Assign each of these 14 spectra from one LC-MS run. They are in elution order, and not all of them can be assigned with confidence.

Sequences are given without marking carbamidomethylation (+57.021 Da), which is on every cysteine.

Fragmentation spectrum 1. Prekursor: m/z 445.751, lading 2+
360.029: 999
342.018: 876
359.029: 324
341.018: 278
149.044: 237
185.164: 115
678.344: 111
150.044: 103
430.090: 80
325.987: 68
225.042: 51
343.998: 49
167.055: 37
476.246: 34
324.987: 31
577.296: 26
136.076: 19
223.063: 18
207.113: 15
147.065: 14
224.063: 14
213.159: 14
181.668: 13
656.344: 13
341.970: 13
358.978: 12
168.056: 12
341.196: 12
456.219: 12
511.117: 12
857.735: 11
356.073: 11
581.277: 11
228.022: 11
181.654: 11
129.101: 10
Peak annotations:
476.246: y5
577.296: y6 +T
678.344: y7 +T
213.159: b2 +VI
129.101: y1-H2O
185.164: a2
Call: VITTGGSQK (prob. 90%)
Chemical formula: C37H67N11O14
Intensity explained: 8%

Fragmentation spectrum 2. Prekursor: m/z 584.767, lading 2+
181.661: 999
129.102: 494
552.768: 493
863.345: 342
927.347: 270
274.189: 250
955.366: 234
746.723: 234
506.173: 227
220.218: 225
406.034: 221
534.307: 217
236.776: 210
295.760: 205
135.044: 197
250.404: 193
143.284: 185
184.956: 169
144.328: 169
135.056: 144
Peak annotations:
274.189: y2 +VR
927.347: y7
863.345: y7-CH4SO
552.768: p-CH4SO(2+)
Call: KICM(ox)GCEVR (prob. 90%)
Chemical formula: C45H81N15O15S3
Intensity explained: 24%

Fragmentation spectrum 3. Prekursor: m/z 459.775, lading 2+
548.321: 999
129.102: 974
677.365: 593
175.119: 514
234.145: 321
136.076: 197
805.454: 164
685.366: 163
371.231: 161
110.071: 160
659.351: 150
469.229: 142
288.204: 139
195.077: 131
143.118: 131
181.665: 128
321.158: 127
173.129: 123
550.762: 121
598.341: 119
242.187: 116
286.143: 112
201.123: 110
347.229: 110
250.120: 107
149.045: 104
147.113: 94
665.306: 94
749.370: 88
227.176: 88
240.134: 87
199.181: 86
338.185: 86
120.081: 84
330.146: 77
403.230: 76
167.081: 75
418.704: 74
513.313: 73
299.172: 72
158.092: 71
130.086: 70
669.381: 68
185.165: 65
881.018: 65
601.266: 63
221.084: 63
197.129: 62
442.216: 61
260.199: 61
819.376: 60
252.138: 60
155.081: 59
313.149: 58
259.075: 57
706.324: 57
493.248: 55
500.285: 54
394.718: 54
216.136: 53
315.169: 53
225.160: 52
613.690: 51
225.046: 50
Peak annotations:
175.119: y1 +R
338.185: y2 +Y
548.321: y4 +PL
677.365: y5 +E
805.454: y6 +K
403.230: y6(2+)
242.187: b2 +LK
371.231: b3 +E
158.092: y1-NH3
321.158: y2-NH3
659.351: y5-H2O
394.718: y6-NH3(2+)
225.160: b2-NH3
136.076: immonium Y
Call: LKEPLYR (prob. 99%)
Chemical formula: C43H71N11O11
Intensity explained: 38%

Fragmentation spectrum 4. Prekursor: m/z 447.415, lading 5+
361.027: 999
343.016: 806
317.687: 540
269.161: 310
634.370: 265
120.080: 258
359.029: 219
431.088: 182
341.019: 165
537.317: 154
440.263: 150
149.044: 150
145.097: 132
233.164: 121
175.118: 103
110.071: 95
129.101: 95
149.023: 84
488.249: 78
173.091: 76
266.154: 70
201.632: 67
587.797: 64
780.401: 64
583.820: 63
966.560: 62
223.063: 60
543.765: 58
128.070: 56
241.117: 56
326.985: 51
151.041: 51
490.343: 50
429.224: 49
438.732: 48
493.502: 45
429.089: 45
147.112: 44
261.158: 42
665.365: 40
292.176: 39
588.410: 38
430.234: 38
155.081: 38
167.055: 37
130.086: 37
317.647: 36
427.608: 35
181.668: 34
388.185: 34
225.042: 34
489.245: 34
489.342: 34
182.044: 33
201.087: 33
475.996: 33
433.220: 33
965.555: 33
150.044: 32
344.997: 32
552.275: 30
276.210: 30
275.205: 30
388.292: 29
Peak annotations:
175.118: y1 +R
201.632: y3(2+) +AR
266.154: y4(2+) +E
388.185: y6(2+) +ED
488.249: y8(2+) +TV
552.275: y9(2+) +Q
587.797: y10(2+) +A
543.765: y9-NH3(2+)
110.071: immonium H
120.080: immonium F
Call: DM(ox)AGRFEVHAQTVEDEARR (prob. 90%)
Chemical formula: C91H145N31O33S
Intensity explained: 12%

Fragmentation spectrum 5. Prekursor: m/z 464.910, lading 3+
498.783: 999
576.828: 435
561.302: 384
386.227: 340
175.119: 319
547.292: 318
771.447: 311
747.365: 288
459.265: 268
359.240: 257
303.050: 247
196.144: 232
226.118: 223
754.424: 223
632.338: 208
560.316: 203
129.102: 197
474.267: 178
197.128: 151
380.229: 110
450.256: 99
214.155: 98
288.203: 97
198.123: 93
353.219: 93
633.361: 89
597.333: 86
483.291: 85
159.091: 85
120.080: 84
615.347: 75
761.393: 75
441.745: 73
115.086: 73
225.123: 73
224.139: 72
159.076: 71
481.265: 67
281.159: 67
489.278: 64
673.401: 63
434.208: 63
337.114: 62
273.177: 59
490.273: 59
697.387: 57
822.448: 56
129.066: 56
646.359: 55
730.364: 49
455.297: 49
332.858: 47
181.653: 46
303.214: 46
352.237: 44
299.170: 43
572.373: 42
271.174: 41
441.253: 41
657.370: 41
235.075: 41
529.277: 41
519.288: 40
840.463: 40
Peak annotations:
175.119: y1 +R
288.203: y2 +L
359.240: y3 +A
474.267: y4 +D
561.302: y5 +S
632.338: y6 +A
747.365: y7 +D
434.208: b4
547.292: b5 +L
646.359: b6 +V
761.393: b7 +D
271.174: y2-NH3
299.170: b3-CH4SO
483.291: b5-CH4SO
529.277: b5-H2O
697.387: b7-CH4SO
Call: KM(ox)SALVDASDALR (prob. 99%)
Chemical formula: C57H101N17O21S
Intensity explained: 29%

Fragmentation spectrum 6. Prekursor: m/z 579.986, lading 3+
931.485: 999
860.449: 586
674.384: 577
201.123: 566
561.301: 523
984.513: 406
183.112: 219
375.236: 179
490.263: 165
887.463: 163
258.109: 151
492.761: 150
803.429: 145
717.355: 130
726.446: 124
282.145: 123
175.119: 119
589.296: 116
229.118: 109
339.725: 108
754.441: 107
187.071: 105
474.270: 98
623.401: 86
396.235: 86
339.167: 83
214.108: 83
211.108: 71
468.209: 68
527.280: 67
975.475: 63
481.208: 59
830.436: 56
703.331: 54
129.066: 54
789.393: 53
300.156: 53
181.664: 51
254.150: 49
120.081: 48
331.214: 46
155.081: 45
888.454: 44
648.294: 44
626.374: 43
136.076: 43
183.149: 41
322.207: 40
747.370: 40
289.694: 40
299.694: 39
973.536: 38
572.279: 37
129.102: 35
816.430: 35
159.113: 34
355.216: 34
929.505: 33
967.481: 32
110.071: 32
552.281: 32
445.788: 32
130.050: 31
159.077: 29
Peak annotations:
175.119: y1 +R
474.270: y4 +VAE
589.296: y5 +D
717.355: y6 +Q
830.436: y7 +L
887.463: y8 +G
984.513: y9 +P
492.761: y9(2+)
623.401: b5
754.441: b6 +M
967.481: y9-NH3
726.446: a6
Call: RKPIQMPGLQDVAER (prob. 99%)
Chemical formula: C74H128N24O22S
Intensity explained: 20%
Probably co-isolated: EVAGELADSLR/2 at m/z 580.30, with b2 229.118, b3 300.156, y3 375.236, y4 490.263, y5 561.301, y6 674.384, y7 803.429, y8 860.449, y9 931.485

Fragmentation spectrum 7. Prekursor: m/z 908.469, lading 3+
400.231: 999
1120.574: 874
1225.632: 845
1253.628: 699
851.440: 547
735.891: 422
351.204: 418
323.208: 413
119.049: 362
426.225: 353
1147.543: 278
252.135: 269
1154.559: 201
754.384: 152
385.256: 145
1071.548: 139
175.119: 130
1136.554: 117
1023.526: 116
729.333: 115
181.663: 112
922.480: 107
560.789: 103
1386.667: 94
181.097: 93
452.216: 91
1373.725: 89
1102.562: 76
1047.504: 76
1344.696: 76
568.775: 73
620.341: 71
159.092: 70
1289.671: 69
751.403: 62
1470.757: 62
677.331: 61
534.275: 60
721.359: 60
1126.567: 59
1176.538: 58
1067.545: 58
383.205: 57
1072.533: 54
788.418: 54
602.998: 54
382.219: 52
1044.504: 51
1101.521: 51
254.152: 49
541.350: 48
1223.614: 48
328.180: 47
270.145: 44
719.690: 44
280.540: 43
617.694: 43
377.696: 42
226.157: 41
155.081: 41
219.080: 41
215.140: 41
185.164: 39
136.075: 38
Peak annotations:
175.119: y1 +R
400.231: y3 +PQ
754.384: y7
377.696: y7(2+)
851.440: y8 +P
426.225: y8(2+)
922.480: y9 +A
1023.526: y10 +T
1120.574: y11 +P
560.789: y11(2+)
1373.725: y14 +PGV
1470.757: y15 +P
735.891: y15(2+)
729.333: b6
1067.545: b9 +PLQ
534.275: b9(2+)
1154.559: b10 +S
1253.628: b11 +V
382.219: y3-H2O
383.205: y3-NH3
1102.562: y11-H2O
1289.671: y24-NH3(2+)
1136.554: b10-H2O
568.775: b10-H2O(2+)
1126.567: a10
1225.632: a11
155.081: internal PG
252.135: internal PPG
254.152: internal PGV
270.145: internal PTA
351.204: internal VPPG
452.216: internal PPAAD
159.092: immonium W
Call: AGWEERPLQSVPPGVPTAPPAADPQR (prob. 90%)
Chemical formula: C121H187N35O37
Intensity explained: 72%

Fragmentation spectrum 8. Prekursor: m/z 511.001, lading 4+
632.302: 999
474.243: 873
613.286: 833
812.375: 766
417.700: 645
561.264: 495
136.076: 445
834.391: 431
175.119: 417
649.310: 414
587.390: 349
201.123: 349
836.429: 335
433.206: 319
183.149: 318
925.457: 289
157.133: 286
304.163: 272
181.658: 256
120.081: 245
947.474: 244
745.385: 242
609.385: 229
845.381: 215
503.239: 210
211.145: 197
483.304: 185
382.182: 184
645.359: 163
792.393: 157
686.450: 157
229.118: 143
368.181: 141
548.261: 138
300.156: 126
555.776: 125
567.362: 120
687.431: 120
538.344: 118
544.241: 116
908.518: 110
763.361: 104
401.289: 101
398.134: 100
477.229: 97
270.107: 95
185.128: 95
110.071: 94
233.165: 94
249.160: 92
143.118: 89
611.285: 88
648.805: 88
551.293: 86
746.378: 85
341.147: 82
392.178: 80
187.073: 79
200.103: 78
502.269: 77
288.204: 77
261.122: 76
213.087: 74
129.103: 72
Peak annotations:
175.119: y1 +R
304.163: y2 +E
433.206: y3 +E
561.264: y4 +Q
632.302: y5 +A
745.385: y6 +L
503.239: b4
763.361: b6 +PY
382.182: b6(2+)
834.391: b7 +A
417.700: b7(2+)
947.474: b8 +L
474.243: b8(2+)
555.776: b9(2+) +Y
613.286: b10(2+) +D
648.805: b11(2+) +A
544.241: y4-NH3
157.133: internal AL-CO
185.128: internal AL
187.073: internal DA
200.103: internal AQ
213.087: internal DP
261.122: internal PY
300.156: internal DAL
110.071: immonium H
136.076: immonium Y
Call: HIHDPYALYDALAQEER (prob. 99%)
Chemical formula: C91H133N25O29
Intensity explained: 54%

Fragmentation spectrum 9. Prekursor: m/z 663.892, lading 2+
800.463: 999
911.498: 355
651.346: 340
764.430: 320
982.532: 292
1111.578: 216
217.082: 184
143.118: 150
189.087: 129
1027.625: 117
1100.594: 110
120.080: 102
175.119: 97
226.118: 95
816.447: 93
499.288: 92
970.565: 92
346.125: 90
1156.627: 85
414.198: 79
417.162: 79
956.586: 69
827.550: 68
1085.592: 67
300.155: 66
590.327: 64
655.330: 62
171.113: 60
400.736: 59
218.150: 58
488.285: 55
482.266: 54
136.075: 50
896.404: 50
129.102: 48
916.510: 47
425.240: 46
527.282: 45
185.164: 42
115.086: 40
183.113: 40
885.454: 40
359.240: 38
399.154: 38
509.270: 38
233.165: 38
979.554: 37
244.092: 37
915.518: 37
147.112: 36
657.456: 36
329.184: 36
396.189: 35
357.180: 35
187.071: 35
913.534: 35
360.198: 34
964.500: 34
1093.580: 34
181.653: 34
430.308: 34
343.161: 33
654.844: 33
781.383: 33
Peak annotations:
175.119: y1 +R
827.550: y8
956.586: y9 +E
1027.625: y10 +A
187.071: b2 +DA
300.155: b3 +I
Call: DAIAEGILAAVKR (prob. 90%)
Chemical formula: C58H103N17O18
Intensity explained: 8%
Probably co-isolated: SEEAFIYEAIR/2 at m/z 664.33, with b2 217.082, b3 346.125, y3 359.240, b4 417.162, y4 488.285, y5 651.346, y6 764.430, y7 911.498, y8 982.532, y9 1111.578

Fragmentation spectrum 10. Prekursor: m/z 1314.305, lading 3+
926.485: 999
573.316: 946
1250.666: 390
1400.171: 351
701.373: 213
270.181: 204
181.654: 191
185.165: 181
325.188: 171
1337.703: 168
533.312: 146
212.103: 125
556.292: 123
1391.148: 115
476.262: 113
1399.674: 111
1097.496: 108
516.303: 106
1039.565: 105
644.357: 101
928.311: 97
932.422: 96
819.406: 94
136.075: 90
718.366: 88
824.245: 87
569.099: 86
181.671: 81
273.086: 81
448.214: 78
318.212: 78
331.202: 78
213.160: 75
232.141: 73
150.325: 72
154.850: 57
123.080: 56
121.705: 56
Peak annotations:
232.141: y2 +GR
476.262: y4 +PF
573.316: y5 +P
644.357: y6 +A
701.373: y7 +G
926.485: y9 +PQ
1039.565: y10 +L
1250.666: y12 +PN
1337.703: y13 +S
1399.674: y27(2+)
213.160: b2 +VI
270.181: b3 +G
819.406: b9
556.292: y5-NH3
1391.148: y27-NH3(2+)
185.165: a2
212.103: internal NP
325.188: internal PNL
136.075: immonium Y
1400.171: y27(2+) 13C
Call: VIGAGYGSNPNLPGQVAHQYTDGSGYSPNLPQGAPPFGR (prob. 90%)
Chemical formula: C175H258N50O55
Intensity explained: 74%

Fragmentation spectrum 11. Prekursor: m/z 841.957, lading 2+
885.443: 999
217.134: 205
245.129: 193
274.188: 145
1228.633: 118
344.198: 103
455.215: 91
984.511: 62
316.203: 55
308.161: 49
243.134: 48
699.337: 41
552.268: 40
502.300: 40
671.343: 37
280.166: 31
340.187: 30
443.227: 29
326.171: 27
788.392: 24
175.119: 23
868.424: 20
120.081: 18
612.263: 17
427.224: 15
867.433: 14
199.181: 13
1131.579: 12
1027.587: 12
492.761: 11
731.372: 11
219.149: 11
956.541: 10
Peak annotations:
199.181: a2
120.081: immonium F
Call: LLTGEVDTALVYGFGK (prob. 60%); or another sequence or form (prob. 40%)

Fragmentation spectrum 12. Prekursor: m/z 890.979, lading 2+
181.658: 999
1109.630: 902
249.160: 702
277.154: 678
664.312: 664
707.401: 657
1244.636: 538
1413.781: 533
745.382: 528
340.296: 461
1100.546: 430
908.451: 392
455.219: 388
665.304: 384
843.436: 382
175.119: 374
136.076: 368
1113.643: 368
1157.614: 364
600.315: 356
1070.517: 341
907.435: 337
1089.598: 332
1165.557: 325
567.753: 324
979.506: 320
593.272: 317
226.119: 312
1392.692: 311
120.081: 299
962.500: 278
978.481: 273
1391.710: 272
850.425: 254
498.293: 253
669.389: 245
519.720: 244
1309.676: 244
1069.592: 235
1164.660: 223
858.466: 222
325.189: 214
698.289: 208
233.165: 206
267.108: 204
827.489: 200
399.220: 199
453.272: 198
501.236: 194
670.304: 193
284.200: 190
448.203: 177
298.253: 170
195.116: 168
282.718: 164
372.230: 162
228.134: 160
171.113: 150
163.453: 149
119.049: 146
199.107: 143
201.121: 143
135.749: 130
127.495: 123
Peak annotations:
175.119: y1 +R
745.382: y7
858.466: y8 +I
1157.614: y11 +GEL
1244.636: y12 +S
1391.710: y13 +F
277.154: b2 +YL
372.230: b3-H2O
249.160: a2
120.081: immonium F
136.076: immonium Y
Call: YLLFSGELIGIEEAAR (prob. 90%)
Chemical formula: C82H129N19O25
Intensity explained: 22%

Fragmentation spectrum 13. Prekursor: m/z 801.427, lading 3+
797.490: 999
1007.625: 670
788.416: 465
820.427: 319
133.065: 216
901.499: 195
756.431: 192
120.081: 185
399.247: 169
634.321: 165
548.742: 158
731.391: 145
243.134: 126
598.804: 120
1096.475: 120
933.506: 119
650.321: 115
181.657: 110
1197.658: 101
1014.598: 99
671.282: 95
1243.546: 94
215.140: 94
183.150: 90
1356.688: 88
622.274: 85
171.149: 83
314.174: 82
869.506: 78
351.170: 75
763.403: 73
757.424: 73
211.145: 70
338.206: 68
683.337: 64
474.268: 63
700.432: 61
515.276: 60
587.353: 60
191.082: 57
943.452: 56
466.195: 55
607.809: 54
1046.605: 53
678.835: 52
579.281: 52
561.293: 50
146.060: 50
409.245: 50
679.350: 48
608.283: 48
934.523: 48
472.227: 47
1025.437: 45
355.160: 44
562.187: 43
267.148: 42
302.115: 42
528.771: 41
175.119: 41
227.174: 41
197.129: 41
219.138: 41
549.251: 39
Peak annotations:
351.170: y3 +GM(ox)K
466.195: y4 +D
579.281: y5 +L
650.321: y6 +A
763.403: y7 +L
820.427: y8 +G
933.506: y9 +L
1046.605: y10 +I
314.174: b3 +VVD
683.337: b7
943.452: b9 +PY
1356.688: b14
756.431: y8-CH4SO
869.506: y9-CH4SO
171.149: a2
Call: VVDPSANPYLASAAILGLALDGM(ox)K (prob. 90%)
Chemical formula: C107H176N26O34S
Intensity explained: 20%
Probably co-isolated: GDFDHVPEQAFFLIGGLDDLAK/3 at m/z 802.07, with y5 561.293, b6 671.282, y7 731.391, y8 788.416, y9 901.499, b9 1025.437, b10 1096.475, b11 1243.546

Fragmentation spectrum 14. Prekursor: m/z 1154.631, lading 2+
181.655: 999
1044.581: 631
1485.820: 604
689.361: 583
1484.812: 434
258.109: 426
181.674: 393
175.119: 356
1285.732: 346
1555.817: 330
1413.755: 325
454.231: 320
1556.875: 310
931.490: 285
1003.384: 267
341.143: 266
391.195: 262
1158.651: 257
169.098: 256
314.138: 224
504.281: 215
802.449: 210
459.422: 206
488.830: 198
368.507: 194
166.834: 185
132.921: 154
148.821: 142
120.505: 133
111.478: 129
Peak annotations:
175.119: y1 +R
391.195: y3 +TD
504.281: y4 +L
689.361: y6 +AN
802.449: y7 +I
931.490: y8 +E
1044.581: y9 +L
1285.732: y11 +QI
1413.755: y12 +Q
1484.812: y13 +A
1555.817: y14 +A
258.109: b3 +AGE
454.231: b5-H2O
169.098: internal PA
1485.820: y13 13C
Call: AGELTPALAAQQILEIANLTDR (prob. 99%)
Chemical formula: C100H170N28O34
Intensity explained: 58%

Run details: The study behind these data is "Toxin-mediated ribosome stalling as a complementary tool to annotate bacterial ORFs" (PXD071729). The sample derives from Mycobacterium tuberculosis H37Rv. Enzymatic digestion was performed using trypsin. Instrument: Orbitrap Eclipse.